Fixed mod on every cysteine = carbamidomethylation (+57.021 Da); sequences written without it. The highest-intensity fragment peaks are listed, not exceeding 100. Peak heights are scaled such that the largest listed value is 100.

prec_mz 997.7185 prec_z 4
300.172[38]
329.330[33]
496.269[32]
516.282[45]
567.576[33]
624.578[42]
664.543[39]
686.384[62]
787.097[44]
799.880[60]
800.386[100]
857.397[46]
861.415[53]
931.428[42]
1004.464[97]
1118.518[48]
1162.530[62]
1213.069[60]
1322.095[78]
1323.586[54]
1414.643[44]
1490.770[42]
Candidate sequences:
1. MTPFSALGLELWSMTSDIFFDNFFITDDRNTAER	60%
2. something unlisted	40%
Peak labels: y13²⁺ iso1 = 800.386; y16²⁺ = 1004.464; y13²⁺ = 799.880; y7 = 861.415; y18²⁺ = 1118.518; y14²⁺ = 857.397; int PFSAL = 516.282; y23²⁺ = 1414.643

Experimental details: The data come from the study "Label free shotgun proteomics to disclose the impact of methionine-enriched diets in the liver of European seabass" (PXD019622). organism=Dicentrarchus labrax. The protease used was trypsin. Which instrument? Q Exactive.